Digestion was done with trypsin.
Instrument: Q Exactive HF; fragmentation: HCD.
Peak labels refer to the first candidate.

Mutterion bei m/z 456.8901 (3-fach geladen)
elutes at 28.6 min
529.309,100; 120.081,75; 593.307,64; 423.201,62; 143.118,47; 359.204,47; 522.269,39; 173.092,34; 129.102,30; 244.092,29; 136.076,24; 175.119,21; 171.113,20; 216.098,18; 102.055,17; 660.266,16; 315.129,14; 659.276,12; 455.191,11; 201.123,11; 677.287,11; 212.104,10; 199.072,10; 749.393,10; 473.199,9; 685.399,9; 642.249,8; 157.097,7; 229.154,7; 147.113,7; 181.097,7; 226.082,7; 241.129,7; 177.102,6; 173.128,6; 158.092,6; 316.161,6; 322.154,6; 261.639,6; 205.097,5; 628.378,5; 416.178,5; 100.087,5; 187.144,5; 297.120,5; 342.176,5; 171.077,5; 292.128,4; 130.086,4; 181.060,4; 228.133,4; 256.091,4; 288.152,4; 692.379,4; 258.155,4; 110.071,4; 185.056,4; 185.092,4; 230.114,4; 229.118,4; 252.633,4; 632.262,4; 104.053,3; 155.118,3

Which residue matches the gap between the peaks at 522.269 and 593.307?
The two peaks differ by 71.038; this matches alanine (A), residue mass 71.037.

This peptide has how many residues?
13 amino acid residues.

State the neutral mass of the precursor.
It comes to 1367.648 Da, via (m/z − 1.00728) × 3.

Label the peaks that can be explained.
102.055 -> imm. E; 104.053 -> imm. M; 120.081 -> imm. F; 129.102 -> int. GV-CO; 143.118 -> int. VA-CO; 157.097 -> int. GV; 158.092 -> y1-NH3; 171.113 -> int. VA; 173.092 -> int. AT; 173.128 -> int. VT-CO; 175.119 -> y1; 177.102 -> int. GF-CO; 201.123 -> int. VT; 205.097 -> int. GF; 212.104 -> y3++; 216.098 -> a2; 226.082 -> b2-H2O; 228.133 -> int. GVA; 230.114 -> int. ATG; 244.092 -> b2; 252.633 -> y4-H2O++; 258.155 -> y2-CH4SO; 261.639 -> y4++; 288.152 -> y5-H2O++; 297.120 -> b3-H2O; 315.129 -> b3; 322.154 -> y2; 359.204 -> y3-CH4SO; 416.178 -> b4; 423.201 -> y3; 455.191 -> b5-H2O; 473.199 -> b5; 522.269 -> y4; 529.309 -> y5-CH4SO; 593.307 -> y5; 628.378 -> y6-CH4SO; 659.276 -> b7-H2O; 660.266 -> b7-NH3; 677.287 -> b7; 685.399 -> y7-CH4SO; 692.379 -> y6; 749.393 -> y7

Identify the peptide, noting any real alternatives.
NEATGFGVAVTM(+15.99)R, 99%

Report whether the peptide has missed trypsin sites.
No missed sites.